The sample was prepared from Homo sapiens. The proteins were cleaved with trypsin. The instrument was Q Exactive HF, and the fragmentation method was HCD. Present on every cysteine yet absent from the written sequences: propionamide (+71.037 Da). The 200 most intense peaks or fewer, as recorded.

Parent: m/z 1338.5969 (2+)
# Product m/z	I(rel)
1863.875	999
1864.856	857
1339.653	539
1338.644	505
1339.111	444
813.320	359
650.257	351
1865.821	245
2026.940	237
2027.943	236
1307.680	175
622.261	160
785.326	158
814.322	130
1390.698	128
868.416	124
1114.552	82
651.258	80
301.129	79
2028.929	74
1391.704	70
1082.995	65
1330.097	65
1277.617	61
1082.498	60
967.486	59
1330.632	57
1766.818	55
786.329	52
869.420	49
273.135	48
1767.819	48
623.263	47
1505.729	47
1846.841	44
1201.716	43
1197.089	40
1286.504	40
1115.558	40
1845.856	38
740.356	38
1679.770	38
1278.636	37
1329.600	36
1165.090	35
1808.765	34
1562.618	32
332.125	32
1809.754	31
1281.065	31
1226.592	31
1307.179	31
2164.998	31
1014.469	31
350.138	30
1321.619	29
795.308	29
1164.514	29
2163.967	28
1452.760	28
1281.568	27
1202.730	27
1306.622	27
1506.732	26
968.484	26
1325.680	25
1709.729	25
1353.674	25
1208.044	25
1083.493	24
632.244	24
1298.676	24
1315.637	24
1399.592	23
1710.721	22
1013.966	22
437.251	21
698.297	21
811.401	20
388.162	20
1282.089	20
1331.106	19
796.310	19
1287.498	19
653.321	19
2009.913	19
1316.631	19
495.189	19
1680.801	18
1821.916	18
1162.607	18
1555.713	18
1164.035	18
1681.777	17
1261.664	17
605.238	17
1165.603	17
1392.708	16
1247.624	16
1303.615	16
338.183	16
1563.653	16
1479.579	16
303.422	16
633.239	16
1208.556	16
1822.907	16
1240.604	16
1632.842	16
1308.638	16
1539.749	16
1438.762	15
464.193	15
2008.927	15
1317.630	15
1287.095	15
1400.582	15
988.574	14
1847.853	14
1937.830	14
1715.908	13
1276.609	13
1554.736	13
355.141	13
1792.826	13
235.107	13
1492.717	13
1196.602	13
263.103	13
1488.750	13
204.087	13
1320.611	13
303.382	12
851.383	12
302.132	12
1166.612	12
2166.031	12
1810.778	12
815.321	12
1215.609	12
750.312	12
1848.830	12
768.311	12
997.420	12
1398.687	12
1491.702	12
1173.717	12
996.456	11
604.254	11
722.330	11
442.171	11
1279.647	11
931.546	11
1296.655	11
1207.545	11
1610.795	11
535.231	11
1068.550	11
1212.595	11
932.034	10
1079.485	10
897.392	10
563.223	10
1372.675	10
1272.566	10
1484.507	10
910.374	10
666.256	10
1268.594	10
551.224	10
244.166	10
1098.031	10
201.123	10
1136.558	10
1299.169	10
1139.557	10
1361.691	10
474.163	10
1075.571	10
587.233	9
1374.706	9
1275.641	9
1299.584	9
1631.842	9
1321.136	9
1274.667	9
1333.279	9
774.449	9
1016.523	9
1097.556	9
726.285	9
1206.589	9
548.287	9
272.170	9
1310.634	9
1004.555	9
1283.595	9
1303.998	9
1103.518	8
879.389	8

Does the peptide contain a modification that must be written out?
No, there is none to report.

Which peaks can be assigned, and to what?
338.183 is y2 +YR | 437.251 is y3 +V | 653.321 is y5 +SE | 740.356 is y6 +S | 811.401 is y7 +A | 868.416 is y8 +G | 967.486 is y9 +V | 1114.552 is y10 +F | 1277.617 is y11 +Y | 1390.698 is y12 +L | 1505.729 is y13 +D | 1679.770 is y14 +C | 1766.818 is y15 +S | 1863.875 is y16 +P | 2026.940 is y17 +Y | 1013.966 is y17++ | 2163.967 is y18 +H | 1082.498 is y18++ | 1164.035 is y19++ +Y | 1207.545 is y20++ +S | 1281.065 is y21++ +F | 263.103 is b2 +DF | 350.138 is b3 +S | 650.257 is b5 +YH | 813.320 is b6 +Y | 910.374 is b7 +P | 997.420 is b8 +S | 1562.618 is b12 | 1808.765 is b14 +FV | 548.287 is y4-H2O | 851.383 is y8-NH3 | 1372.675 is y12-H2O | 1845.856 is y16-H2O | 2008.927 is y17-H2O | 1272.566 is y21-NH3++ | 332.125 is b3-H2O | 495.189 is b4-H2O | 632.244 is b5-H2O | 795.308 is b6-H2O | 235.107 is a2 | 622.261 is a5 | 785.326 is a6 | 1329.600 is p-H2O++ | 1330.097 is p-NH3++ | 273.135 is YH-CO internal | 301.129 is YH internal | 388.162 is SYH internal | 464.193 is YHY internal | 474.163 is PSCD internal | 535.231 is FSYH internal | 551.224 is SYHY internal | 750.312 is PSCDLY internal | 302.132 is YH internal isotope | 623.263 is a5 isotope | 651.258 is b5 isotope | 786.329 is a6 isotope | 796.310 is b6-H2O isotope | 814.322 is b6 isotope | 815.321 is b6 2nd isotope | 869.420 is y8 isotope | 968.484 is y9 isotope | 1014.469 is y17++ isotope | 1082.995 is y18++ isotope | 1083.493 is y18++ 2nd isotope | 1115.558 is y10 isotope | 1208.044 is y20++ isotope | 1208.556 is y20++ 2nd isotope | 1281.568 is y21++ isotope | 1391.704 is y12 isotope | 1392.708 is y12 2nd isotope | 1506.732 is y13 isotope | 1767.819 is y15 isotope | 1809.754 is b14 isotope | 2027.943 is y17 isotope | 2028.929 is y17 2nd isotope

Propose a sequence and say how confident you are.
DFSYHYPSCDLYFVGASSEVYR
Posterior probability: 0.99

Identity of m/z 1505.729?
m/z 1505.729: y13, the last 13 residues (DLYFVGASSEVYR), charge 1+.

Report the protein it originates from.
Nucleolar protein 10 (NOL10, Q9BSC4), residues 139 to 160.